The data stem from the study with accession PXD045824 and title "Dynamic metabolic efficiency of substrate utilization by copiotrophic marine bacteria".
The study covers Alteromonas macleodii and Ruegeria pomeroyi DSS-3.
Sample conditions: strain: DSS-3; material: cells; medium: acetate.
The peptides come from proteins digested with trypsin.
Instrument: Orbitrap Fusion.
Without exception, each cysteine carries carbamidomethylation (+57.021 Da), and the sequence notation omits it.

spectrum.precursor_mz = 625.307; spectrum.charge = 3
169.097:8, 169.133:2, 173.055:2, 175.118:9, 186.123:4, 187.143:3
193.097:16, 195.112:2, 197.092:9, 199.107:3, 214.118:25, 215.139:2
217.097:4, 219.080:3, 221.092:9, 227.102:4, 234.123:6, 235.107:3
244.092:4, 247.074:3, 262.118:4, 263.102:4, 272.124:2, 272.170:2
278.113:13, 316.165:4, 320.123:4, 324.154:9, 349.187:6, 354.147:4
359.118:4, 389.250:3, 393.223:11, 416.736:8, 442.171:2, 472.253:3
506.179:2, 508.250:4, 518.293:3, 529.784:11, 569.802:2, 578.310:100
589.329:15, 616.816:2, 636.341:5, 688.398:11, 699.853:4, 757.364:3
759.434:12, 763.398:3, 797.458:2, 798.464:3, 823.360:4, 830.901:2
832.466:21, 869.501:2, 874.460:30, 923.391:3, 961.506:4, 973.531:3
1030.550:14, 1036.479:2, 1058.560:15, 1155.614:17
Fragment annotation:
173.055 internal DG
175.118 y1
186.123 a2
195.112 internal PP
197.092 b2-NH3
199.107 internal PE-CO
214.118 b2
227.102 internal PE
234.123 internal NF-CO
235.107 internal FD-CO
244.092 internal DGA
262.118 internal NF
263.102 internal FD
320.123 internal FDG
324.154 internal PPE
359.118 internal DGAD
393.223 y3
416.736 y7++
472.253 y8-H2O++
508.250 y4
529.784 y9++
569.802 y10-NH3++
578.310 y10++
636.341 y5
699.853 y13++
757.364 y14++
830.901 y15++
832.466 y7
961.506 y8
1058.560 y9
1155.614 y10
First choice: VNFDGADPPEPVKDAFR - confident
PTMs: none
Monoisotopic mass: 1872.9006 Da
Explained intensity: 61%
Protein: Protein HflK (SPO1329, Q5LTT3)
Position in protein: 248-264
Apparently also in the isolation window: GYGVDAVAETLR, charge 2, m/z 625.82; its peaks: b2 221.092, b3 278.113, y3 389.250, y4 518.293, y5 589.329, y6 688.398, y7 759.434, y8 874.460, y9 973.531, y10 1030.550